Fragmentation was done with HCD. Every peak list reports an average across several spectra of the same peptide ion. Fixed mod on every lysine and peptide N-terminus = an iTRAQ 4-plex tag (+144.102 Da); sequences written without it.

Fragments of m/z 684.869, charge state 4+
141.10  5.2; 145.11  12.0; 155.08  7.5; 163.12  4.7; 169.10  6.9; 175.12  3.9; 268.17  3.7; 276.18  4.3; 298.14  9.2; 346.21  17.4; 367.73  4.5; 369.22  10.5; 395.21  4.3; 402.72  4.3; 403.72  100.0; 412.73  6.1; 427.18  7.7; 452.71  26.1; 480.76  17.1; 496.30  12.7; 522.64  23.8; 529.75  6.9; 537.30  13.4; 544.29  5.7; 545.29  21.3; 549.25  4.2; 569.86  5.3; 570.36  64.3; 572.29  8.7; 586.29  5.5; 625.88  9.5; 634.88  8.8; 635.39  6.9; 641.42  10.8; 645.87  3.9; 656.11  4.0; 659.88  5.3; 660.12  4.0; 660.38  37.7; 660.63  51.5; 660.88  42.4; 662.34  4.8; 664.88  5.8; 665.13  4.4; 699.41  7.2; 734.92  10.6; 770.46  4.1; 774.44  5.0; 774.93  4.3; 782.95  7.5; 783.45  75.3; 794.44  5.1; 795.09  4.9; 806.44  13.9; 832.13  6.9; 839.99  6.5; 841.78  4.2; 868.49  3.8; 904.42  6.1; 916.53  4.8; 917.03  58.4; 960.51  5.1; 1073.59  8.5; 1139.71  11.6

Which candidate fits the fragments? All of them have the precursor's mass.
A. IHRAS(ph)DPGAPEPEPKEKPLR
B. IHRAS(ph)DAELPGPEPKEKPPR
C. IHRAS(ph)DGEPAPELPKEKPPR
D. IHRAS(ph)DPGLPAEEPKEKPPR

D
Matched b and y ions stand at 9 for A, 12 for B, 11 for C and 19 for D.

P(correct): 99%
Peak labels: 175.12 = y1+ +R, 369.22 = y3+ +PP, 641.42 = y4+ +K, 770.46 = y5+ +E, 1139.71 = y7+ +PK, 570.36 = y7++, 634.88 = y8++ +E, 699.41 = y9++ +E, 734.92 = y10++ +A, 783.45 = y11++ +P, 522.64 = y11+++, 839.99 = y12++ +L, 868.49 = y13++ +G, 917.03 = y14++ +P, 276.18 = b3++ +IHR, 904.42 = b6+ +AS(ph)D, 452.71 = b6++, 529.75 = b8++ +PG, 586.29 = b9++ +L, 625.88 = y8-H2O++, 774.44 = y11-H2O++, 774.93 = y11-NH3++, 346.21 = b5-H3PO4++, 806.44 = b6-H3PO4+, 403.72 = b6-H3PO4++, 960.51 = b8-H3PO4+, 480.76 = b8-H3PO4++, 1073.59 = b9-H3PO4+, 537.30 = b9-H3PO4++, 660.38 = precursor-H3PO4++++, 141.10 = int. PA-CO, 155.08 = int. PG, 169.10 = int. PA, 268.17 = int. PGL, 298.14 = int. PAE, 427.18 = int. PAEE, 145.11 = cleaved tag, 660.63 = precursor-H3PO4++++ M+1, 660.88 = precursor-H3PO4++++ M+2